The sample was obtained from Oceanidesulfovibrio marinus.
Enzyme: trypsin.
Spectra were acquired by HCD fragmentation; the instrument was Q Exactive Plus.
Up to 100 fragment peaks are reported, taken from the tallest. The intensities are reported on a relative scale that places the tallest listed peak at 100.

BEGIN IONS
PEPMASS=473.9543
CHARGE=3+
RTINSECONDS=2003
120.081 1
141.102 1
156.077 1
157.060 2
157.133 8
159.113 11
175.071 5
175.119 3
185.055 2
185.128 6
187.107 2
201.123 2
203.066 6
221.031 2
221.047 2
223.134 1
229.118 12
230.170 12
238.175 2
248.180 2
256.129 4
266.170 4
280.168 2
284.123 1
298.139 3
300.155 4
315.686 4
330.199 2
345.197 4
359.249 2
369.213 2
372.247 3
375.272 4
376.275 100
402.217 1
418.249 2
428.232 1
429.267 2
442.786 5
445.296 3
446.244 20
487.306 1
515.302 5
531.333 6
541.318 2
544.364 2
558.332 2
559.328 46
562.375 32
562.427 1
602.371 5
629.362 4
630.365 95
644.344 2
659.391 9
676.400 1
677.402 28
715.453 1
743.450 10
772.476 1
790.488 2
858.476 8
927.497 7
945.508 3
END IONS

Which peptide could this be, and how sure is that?
(+229.16)-DTIAIDSVK(+229.16)
Estimated confidence: 99%
Close rivals: none found

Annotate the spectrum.
ion	m/z
y1	376.275
y2++	238.175
y3	562.375
y4	677.402
y5	790.488
b1	345.197
b2	446.244
b3	559.328
b4	630.365
b5	743.450
b6	858.476
b7	945.508
y1-NH3	359.249
y3-H2O	544.364
y4-H2O	659.391
y4-H2O++	330.199
y5-H2O	772.476
b2-H2O	428.232
b3-H2O	541.318
b7-H2O	927.497
a2	418.249
a3	531.333
a4	602.371
a5	715.453
IA-CO internal	157.133
SV-CO internal	159.113
DS-CO internal	175.071
DS-H2O internal	185.055
IA internal	185.128
SV internal	187.107
ID-CO internal	201.123
DS internal	203.066
ID internal	229.118
AID internal	300.155
cleaved tag	230.170